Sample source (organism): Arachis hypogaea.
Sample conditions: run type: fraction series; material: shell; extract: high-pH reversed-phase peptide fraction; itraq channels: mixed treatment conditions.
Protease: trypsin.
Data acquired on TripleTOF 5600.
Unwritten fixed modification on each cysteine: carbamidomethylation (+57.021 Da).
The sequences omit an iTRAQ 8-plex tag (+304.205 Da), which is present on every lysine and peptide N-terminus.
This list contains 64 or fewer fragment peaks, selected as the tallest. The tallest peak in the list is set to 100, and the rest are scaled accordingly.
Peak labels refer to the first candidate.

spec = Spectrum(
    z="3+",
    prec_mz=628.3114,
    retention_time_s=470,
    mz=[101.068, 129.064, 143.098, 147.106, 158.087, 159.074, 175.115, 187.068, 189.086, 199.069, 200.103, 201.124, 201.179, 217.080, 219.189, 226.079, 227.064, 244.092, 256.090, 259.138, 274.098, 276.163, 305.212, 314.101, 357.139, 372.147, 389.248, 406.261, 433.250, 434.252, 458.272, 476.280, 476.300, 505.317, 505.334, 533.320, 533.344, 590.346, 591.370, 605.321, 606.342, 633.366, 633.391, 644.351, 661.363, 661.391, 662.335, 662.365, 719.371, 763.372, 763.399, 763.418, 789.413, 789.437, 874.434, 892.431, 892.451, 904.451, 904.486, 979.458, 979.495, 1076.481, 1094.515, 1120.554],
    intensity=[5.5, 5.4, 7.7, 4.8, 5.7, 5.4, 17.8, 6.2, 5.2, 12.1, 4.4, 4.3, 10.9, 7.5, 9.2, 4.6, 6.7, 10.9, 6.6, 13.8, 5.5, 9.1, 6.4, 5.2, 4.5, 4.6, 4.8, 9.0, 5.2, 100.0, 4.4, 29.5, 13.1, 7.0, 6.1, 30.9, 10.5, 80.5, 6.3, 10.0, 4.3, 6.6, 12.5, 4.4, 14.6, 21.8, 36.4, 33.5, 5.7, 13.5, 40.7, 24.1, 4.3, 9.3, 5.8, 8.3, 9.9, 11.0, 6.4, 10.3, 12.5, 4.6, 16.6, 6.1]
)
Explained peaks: 175.115 = y1 +R; 276.163 = y2 +T; 389.248 = y3 +L; 476.280 = y4 +S; 605.321 = y5 +E; 662.335 = y6 +G; 763.399 = y7 +T; 892.431 = y8 +E; 979.458 = y9 +S; 1094.515 = y10 +D; 434.252 = b1 +E; 533.320 = b2 +V; 590.346 = b3 +G; 661.391 = b4 +A; 789.437 = b5 +Q; 904.451 = b6 +D; 1120.554 = b8 +SE; 259.138 = y2-NH3; 458.272 = y4-H2O; 874.434 = y8-H2O; 1076.481 = y10-H2O; 406.261 = a1; 505.334 = a2; 129.064 = internal-GA; 159.074 = internal-TG; 187.068 = internal-GE; 189.086 = internal-SE-CO; 199.069 = internal-SE-H2O; 200.103 = internal-AQ; 201.124 = internal-SL; 217.080 = internal-SE; 244.092 = internal-QD; 372.147 = internal-GAQD; 305.212 = cleaved tag
Top candidate: EVGAQDSETGESLTR - 0.99
Modifications: only the fixed ones | Elemental formula: C69[13C]7H127N22[15N]O32 | Explained intensity: 67% | Backbone bonds with an ion: 14 of 14 | Observed mass: 1881.912 Da | Residues the ladder does not order: none